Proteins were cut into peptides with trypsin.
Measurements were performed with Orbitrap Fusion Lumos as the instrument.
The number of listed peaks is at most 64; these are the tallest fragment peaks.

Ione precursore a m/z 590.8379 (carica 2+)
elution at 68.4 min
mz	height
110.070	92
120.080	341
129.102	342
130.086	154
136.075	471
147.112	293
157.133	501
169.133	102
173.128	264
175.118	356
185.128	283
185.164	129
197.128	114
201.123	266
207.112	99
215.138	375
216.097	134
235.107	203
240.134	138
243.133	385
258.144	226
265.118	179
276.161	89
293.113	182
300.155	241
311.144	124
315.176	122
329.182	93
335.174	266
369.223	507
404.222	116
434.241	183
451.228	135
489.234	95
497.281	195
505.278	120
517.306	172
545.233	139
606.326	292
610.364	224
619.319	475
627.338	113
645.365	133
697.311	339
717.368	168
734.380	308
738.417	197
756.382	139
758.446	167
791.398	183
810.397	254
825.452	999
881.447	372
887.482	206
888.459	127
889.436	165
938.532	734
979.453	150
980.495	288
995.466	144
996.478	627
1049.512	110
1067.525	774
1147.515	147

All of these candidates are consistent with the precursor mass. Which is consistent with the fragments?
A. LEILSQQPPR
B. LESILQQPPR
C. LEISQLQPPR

C = LEISQLQPPR. Tally of matched b and y ions: 6 for A, 6 for B and 8 for C.

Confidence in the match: 0.99
Fragment annotation:
175.118: y1
215.138: a2
243.133: b2
329.182: internal-ISQ
369.223: y3
404.222: y7-H2O++
497.281: y4
610.364: y5
738.417: y6
825.452: y7
938.532: y8